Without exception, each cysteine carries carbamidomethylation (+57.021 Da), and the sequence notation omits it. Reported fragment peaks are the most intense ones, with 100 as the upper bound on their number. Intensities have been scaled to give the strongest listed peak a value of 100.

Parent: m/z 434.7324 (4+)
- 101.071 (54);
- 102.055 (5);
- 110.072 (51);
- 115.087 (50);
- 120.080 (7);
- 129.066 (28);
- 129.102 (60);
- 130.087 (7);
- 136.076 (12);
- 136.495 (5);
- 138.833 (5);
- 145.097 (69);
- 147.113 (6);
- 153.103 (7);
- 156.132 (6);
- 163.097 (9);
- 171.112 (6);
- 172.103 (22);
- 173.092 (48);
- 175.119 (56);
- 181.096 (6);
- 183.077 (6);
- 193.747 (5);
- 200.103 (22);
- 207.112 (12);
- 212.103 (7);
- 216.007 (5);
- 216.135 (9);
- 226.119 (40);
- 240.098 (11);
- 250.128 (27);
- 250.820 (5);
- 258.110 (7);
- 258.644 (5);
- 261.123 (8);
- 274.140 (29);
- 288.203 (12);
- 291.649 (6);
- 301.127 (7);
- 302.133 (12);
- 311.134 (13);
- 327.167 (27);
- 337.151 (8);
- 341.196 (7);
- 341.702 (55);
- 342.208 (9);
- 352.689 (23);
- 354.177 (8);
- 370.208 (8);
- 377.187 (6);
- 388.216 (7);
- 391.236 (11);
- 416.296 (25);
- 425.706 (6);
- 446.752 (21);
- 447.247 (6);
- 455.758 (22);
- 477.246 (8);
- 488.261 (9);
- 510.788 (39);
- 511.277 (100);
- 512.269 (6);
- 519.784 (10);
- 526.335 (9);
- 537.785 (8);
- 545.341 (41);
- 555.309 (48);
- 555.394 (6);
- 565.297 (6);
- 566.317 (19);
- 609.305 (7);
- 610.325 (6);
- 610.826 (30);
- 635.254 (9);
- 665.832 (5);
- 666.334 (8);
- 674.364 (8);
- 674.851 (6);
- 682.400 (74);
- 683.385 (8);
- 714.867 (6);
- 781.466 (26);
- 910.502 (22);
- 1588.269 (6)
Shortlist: {"TATPQQAQEVHEKLR": "99%"}
Modified residues: none; Elemental formula: C73H122N24O25; Calculated monoisotopic mass: 1734.9013 Da; Share of listed intensity explained: 65%; Bonds covered: 11 of 14; From protein: Triosephosphate isomerase (TPI1, P60174); Stretches of unproven order: T1-A2, P4-Q6
Identified fragments: 175.119 is y1+, 288.203 is y2+, 416.296 is y3+, 545.341 is y4+, 682.400 is y5+, 341.702 is y5++, 781.466 is y6+, 391.236 is y6++, 910.502 is y7+, 455.758 is y7++, 519.784 is y8++, 555.309 is y9++, 488.261 is y12+++, 173.092 is b2+, 274.140 is b3+, 446.752 is y7-H2O++, 447.247 is y7-NH3++, 510.788 is y8-H2O++, 511.277 is y8-NH3++, 610.325 is y10-H2O++, 610.826 is y10-NH3++, 674.364 is y11-H2O++, 674.851 is y11-NH3++, 609.305 is b6-H2O+, 145.097 is a2+, 200.103 is internal QA, 226.119 is internal PQ, 240.098 is internal QE-H2O, 258.110 is internal QE, 327.167 is internal TPQ, 354.177 is internal PQQ, 101.071 is imm. Q, 102.055 is imm. E, 110.072 is imm. H

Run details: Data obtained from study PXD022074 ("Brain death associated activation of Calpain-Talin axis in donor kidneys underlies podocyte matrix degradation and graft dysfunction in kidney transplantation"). Source organism: Homo sapiens. The sample: run type: fraction series; material: kidney cortex biopsy, pooled; fraction: gel slice 19. The digest was prepared with trypsin. Instrument used: Q Exactive HF.